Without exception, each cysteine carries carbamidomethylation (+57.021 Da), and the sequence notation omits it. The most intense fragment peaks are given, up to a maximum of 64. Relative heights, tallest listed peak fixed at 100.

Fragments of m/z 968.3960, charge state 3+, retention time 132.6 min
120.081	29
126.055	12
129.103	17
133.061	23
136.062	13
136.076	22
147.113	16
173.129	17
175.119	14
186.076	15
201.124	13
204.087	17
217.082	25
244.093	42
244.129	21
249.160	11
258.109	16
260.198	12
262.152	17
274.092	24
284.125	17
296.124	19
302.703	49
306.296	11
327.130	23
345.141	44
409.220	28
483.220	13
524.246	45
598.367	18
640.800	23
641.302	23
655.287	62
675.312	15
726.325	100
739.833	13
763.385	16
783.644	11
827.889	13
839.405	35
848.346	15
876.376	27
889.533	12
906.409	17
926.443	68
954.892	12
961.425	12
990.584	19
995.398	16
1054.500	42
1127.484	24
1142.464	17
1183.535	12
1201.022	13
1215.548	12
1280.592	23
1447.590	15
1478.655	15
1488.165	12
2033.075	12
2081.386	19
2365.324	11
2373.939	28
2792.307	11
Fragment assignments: y1 +R = 175.119 | y2 +S = 262.152 | y3 +F = 409.220 | y4 +D = 524.246 | y5 +M = 655.287 | y6 +A = 726.325 | y7 +L = 839.405 | y8 +S = 926.443 | y9 +Q = 1054.500 | y10 +E = 1183.535 | y11 +P = 1280.592 | y11²⁺ = 640.800 | y12 +S(+79.97) = 1447.590 | y16²⁺ = 954.892 | b2 +SE = 217.082 | b3 +Q = 345.141 | b9 = 995.398 | b10 +F = 1142.464 | y12-H3PO4²⁺ = 675.312 | y13-H3PO4 = 1478.655 | y13-H3PO4²⁺ = 739.833 | b3-H2O = 327.130 | b8-H2O = 848.346 | int(SI-CO) = 173.129 | int(SI) = 201.124 | int(EQ) = 258.109 | Imm-F = 120.081 | y11²⁺+i = 641.302
ID: SEQSSM(+15.99)SIEFGQES(+79.97)PEQSLAMDFSR (0.99)
Molecular formula: C116H180N31O50PS2; Bond coverage: 16 of 24; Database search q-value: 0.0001; Protein match: Microtubule-associated protein 1B (MAP1B, P46821); Precursor neutral mass: 2902.166 Da

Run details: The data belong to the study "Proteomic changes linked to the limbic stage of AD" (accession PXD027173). Sample origin: Homo sapiens. Sample conditions: material: brain tissue, hippocampal formation; clinical group: Alzheimer's disease (Braak stage III-IV); extract: Fe(III)-IMAC phosphopeptide enrichment. Digested with trypsin. Instrument: Q Exactive HF (fragmentation by HCD).